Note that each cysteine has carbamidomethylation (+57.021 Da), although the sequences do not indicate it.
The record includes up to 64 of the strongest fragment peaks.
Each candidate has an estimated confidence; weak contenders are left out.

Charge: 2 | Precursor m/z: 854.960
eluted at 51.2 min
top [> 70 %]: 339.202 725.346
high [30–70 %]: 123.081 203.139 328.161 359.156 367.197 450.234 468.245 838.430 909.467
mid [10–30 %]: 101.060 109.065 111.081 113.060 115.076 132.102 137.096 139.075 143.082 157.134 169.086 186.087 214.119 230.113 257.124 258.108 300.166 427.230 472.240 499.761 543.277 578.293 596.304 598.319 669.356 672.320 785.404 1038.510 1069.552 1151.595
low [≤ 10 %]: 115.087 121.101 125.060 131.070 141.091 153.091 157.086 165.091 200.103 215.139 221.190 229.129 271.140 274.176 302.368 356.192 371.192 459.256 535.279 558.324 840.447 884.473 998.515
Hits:
1. (pyro)-QAAITQELAEIVGGAAAL - 0.99
Mods: cyclisation to pyroglutamate on the N-terminus
Bonds covered: 12 of 17
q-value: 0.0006
From protein: ATP synthase gamma chain (atpG, Q5ZRA0)
Precursor neutral mass: 1707.905 Da
Order not fixed by the main ion series: Q1-I4, G13-A15
Assigned peaks:
- 115.09: AA-CO internal
- 132.10: y1
- 143.08: AA internal
- 186.09: GGA internal
- 200.10: GAA internal
- 203.14: y2
- 214.12: VGG internal
- 215.14: IT internal
- 230.11: TQ internal
- 257.12: GGAA internal
- 258.11: QE internal
- 271.14: GAAA internal
- 274.18: y3
- 339.20: a4
- 359.16: TQE internal
- 367.20: b4
- 371.19: QEL internal
- 450.23: b5-H2O
- 459.26: y6
- 468.25: b5
- 472.24: ITQE internal
- 558.32: y7
- 578.29: b6-H2O
- 596.30: b6
- 725.35: b7
- 838.43: b8
- 909.47: b9
- 1038.51: b10
- 1151.60: b11

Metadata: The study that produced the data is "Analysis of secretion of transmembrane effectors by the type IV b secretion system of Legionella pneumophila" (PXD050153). The sample originates from Legionella pneumophila. enzyme=trypsin. The mass spectrometer used was Q Exactive, with HCD as the fragmentation method.